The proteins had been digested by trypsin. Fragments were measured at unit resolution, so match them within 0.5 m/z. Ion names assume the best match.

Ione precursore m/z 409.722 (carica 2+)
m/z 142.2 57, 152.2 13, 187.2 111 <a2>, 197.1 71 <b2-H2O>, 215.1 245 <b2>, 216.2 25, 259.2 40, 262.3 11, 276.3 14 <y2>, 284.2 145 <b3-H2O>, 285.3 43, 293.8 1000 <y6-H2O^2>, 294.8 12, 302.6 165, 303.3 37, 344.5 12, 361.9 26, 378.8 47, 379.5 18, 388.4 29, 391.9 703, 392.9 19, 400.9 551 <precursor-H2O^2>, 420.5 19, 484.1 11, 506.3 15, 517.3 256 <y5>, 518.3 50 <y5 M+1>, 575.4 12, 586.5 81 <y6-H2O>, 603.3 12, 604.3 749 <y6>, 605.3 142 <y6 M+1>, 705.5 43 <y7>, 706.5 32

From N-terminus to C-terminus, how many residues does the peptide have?
Length: 8 residues.

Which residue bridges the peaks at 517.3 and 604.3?
Peak-to-peak difference 87.0; matches serine (S), residue mass 87.0.

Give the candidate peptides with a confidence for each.
ITSPGSTR (99%)

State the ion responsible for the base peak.
The ion at m/z 293.8 is y6-H2O^2, corresponding to the last 6 residues (SPGSTR), charge 2+ after loss of water.

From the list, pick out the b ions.
b2.

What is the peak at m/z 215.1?
m/z 215.1 = b2; the first 2 residues (IT), charge 1+.

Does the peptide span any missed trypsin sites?
No.